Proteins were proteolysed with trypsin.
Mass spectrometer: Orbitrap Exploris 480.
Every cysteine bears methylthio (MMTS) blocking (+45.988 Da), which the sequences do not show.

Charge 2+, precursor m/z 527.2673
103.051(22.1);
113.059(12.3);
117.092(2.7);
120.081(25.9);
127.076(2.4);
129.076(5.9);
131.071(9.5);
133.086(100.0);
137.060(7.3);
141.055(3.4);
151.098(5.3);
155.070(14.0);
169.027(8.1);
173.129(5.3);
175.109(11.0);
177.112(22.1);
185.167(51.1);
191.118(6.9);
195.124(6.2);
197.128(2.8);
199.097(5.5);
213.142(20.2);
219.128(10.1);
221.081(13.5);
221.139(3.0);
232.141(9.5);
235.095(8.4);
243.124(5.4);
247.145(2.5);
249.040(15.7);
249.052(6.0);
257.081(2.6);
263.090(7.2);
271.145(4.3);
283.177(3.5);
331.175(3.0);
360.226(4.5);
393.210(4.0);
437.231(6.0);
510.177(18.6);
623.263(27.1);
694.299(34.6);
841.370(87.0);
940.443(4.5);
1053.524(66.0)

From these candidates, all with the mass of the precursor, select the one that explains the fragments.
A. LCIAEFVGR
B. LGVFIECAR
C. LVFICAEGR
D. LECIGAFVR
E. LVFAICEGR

E, peptide LVFAICEGR. Matched ions (b and y): 3 for A, 1 for B, 5 for C, 1 for D and 7 for E.

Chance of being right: 0.90
Labelled peaks:
mz,ion
841.370,y7
1053.524,precursor
185.167,a2
694.299,y6
623.263,y5
120.081,imm. F
510.177,y4
232.141,y2
940.443,y8
360.226,b3